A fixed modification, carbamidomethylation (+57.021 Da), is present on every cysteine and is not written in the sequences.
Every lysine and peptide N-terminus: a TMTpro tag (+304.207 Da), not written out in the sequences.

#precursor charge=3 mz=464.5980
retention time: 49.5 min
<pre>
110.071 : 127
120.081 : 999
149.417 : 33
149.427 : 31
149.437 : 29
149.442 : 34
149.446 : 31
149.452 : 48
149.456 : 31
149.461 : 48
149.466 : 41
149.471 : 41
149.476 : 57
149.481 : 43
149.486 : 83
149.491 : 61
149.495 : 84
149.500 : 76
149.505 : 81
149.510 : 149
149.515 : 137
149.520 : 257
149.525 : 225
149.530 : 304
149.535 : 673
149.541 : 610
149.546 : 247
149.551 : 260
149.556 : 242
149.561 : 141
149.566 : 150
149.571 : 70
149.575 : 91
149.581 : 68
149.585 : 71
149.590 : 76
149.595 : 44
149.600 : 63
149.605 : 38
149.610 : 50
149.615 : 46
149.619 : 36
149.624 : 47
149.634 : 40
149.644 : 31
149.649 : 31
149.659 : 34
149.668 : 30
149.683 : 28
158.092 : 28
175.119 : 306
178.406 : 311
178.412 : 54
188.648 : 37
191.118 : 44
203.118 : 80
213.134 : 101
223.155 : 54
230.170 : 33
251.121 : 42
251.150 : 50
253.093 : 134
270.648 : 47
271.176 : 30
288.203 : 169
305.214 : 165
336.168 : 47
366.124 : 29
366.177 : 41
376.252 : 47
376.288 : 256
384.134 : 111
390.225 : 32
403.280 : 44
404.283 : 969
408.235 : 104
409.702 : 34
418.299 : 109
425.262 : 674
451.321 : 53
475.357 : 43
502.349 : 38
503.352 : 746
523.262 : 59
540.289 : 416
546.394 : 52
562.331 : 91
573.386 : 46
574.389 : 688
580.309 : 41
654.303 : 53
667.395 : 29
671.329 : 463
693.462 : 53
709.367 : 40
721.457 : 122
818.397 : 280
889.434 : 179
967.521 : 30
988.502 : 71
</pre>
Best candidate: VVAFMDHIR (0.99)
Formula: C57[13C]7H103N15[15N]2O15S
Explained intensity: 55%
Bond coverage: 8 of 8
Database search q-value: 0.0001
Neutral mass: 1390.772 Da
Ions assigned: F immonium (120.081); b1 (404.283); b2 (503.352); b3 (574.389); y3 (425.262); y5 (671.329); y4 (540.289); y1 (175.119); y6 (818.397); a1 (376.288); y7 (889.434); y2 (288.203); tag ion (305.214); int DH (253.093); H immonium (110.071); b4 (721.457); int MDH (384.134); y3-NH3 (408.235); y3²⁺ (213.134); y8 (988.502); y4-NH3 (523.262); int HI-CO (223.155); a4 (693.462); y5-NH3 (654.303); a3 (546.394); int HI (251.150); y4²⁺ (270.648); y5²⁺ (336.168); a2 (475.357); int DHI (366.177); y6²⁺ (409.702); b6 (967.521); y2-NH3 (271.176); y1-NH3 (158.092)

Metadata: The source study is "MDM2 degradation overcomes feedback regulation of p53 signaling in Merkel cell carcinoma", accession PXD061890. The analysed material came from Homo sapiens. Digestion was done with trypsin. MS2 spectra: HCD, acquired on Orbitrap Fusion Lumos.